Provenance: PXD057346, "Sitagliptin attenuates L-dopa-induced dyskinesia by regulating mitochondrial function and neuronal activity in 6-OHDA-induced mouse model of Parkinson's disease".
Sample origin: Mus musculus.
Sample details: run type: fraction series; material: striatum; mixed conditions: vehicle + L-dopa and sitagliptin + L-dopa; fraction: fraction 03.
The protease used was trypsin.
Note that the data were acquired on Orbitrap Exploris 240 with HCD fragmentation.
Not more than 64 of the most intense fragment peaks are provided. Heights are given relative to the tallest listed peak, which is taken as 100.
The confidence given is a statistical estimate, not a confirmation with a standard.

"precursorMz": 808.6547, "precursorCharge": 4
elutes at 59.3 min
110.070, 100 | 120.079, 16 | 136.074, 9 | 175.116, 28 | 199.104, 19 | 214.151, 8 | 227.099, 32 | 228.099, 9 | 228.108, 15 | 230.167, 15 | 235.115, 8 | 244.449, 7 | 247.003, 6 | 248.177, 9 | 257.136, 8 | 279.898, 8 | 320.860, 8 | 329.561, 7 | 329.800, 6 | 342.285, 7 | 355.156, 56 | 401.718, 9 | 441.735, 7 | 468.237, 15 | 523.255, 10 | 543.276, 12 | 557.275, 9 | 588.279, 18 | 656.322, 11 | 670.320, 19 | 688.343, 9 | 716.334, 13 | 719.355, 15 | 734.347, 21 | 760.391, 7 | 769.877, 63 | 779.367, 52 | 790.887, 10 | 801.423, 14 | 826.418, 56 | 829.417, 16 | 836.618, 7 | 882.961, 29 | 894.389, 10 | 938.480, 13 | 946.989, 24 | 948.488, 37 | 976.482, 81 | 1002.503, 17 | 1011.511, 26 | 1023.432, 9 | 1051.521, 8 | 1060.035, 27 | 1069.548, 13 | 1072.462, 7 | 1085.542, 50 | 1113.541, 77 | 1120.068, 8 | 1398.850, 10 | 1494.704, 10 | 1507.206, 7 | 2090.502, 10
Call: NGPYRQLFHPEQLITGK[TMT6plex]EDAANNYAR (very high)
Precursor error: -16.3 ppm
Bonds covered: 16 of 25
Protein match: Tubulin alpha-4A chain (Tuba4a, P68368)
Protein positions: 80-105
Interpreted peaks:
110.070, 100 = imm(H) | 120.079, 16 = imm(F) | 136.074, 9 = imm(Y) | 175.116, 28 = y1 | 199.104, 19 = internal PE-CO | 214.151, 8 = unknown | 227.099, 32 = internal PE | 228.099, 9 = unknown | 228.108, 15 = unknown | 230.167, 15 = intact tag | 235.115, 8 = internal HP | 244.449, 7 = unknown | 247.003, 6 = unknown | 248.177, 9 = unknown | 257.136, 8 = unknown | 279.898, 8 = unknown | 320.860, 8 = unknown | 329.561, 7 = unknown | 329.800, 6 = unknown | 342.285, 7 = unknown | 355.156, 56 = internal PEQ | 401.718, 9 = unknown | 441.735, 7 = unknown | 468.237, 15 = internal PEQL | 523.255, 10 = y4 | 543.276, 12 = unknown | 557.275, 9 = b9^2+ | 588.279, 18 = b5 | 656.322, 11 = unknown | 670.320, 19 = b11^2+ | 688.343, 9 = a6 | 716.334, 13 = b6 | 719.355, 15 = y11^2+ | 734.347, 21 = b12^2+ | 760.391, 7 = unknown | 769.877, 63 = y12^2+ | 779.367, 52 = y7 | 790.887, 10 = b13^2+ | 801.423, 14 = a7 | 826.418, 56 = y13^2+ | 829.417, 16 = b7 | 836.618, 7 = unknown | 882.961, 29 = y14^2+ | 894.389, 10 = y8 | 938.480, 13 = y15-NH3^2+ | 946.989, 24 = y15^2+ | 948.488, 37 = a8 | 976.482, 81 = b8 | 1002.503, 17 = y16-H2O^2+ | 1011.511, 26 = y16^2+ | 1023.432, 9 = y9 | 1051.521, 8 = y17-NH3^2+ | 1060.035, 27 = y17^2+ | 1069.548, 13 = unknown | 1072.462, 7 = unknown | 1085.542, 50 = a9 | 1113.541, 77 = b9 | 1120.068, 8 = unknown | 1398.850, 10 = unknown | 1494.704, 10 = unknown | 1507.206, 7 = unknown | 2090.502, 10 = unknown